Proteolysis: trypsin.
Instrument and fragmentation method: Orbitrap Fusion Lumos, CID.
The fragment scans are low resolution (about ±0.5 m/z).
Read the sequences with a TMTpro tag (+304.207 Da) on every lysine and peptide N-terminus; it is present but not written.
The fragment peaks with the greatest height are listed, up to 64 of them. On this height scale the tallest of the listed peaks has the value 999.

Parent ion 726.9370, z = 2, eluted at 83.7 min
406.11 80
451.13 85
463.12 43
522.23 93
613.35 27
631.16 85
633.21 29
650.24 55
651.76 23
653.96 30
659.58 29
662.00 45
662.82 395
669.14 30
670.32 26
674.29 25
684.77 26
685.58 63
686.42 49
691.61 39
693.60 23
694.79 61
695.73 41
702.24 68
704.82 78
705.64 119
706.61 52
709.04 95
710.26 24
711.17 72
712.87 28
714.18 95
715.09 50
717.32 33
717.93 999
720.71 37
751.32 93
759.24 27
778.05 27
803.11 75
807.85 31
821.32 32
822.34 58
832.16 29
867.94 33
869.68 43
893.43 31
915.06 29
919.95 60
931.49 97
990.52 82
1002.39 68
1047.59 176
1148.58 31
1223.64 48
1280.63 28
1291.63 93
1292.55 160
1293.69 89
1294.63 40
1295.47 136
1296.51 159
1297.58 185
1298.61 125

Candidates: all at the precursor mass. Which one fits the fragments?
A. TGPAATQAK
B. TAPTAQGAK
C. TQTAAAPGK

The answer is TGPAATQAK, option A.

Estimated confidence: 0.99
Interpreted peaks: precursor-H2O²⁺ = 717.93 | y8 = 1047.59 | b7 = 931.49 | y2 = 522.23 | y4 = 751.32 | b4 = 631.16 | y1 = 451.13 | y7 = 990.52 | b1 = 406.11 | b8 = 1002.39 | b5 = 702.24 | y5 = 822.34 | y3 = 650.24 | b2 = 463.12 | y6 = 893.43 | y3-NH3 = 633.21 | a5 = 674.29